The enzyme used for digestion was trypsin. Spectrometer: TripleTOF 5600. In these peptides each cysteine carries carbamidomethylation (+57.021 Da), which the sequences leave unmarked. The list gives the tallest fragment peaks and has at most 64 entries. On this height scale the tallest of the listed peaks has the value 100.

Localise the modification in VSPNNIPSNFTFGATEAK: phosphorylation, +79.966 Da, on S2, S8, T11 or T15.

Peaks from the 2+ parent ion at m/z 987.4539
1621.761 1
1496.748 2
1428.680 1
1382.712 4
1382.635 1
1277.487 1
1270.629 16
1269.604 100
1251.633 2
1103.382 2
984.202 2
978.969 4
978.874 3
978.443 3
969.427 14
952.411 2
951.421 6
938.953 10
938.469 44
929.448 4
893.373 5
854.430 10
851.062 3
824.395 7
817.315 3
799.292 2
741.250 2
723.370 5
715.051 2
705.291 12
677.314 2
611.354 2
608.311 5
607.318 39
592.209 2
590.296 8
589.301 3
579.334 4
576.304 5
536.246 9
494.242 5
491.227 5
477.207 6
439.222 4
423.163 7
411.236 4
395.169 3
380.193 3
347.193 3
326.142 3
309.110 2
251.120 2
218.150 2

Compatible with b6 at 705.291, y16^2 at 854.430 and y12 at 1269.604: S2. Not compatible: S8. S2 accounts for b6 at 705.291, y16^2 at 854.430 and y12 at 1269.604, which T11 cannot do. There is a fit between b6 at 705.291, y16^2 at 854.430 and y12 at 1269.604 and S2, and none between b6 at 705.291, y16^2 at 854.430 and y12 at 1269.604 and T15. S2 carries the modification: VS[Phospho]PNNIPSNFTFGATEAK.

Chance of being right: 99%
Identified fragments: 218.15 [y2], 347.19 [y3], 380.19 [b4-H3PO4], 494.24 [b5-H3PO4], 576.30 [y6], 592.21 [b5], 607.32 [b6-H3PO4], 705.29 [b6], 723.37 [y7], 854.43 [y16^2], 938.47 [p-H3PO4^2], 978.44 [p-H2O^2], 1269.60 [y12], 1382.71 [y13], 1428.68 [b14-H3PO4], 1496.75 [y14]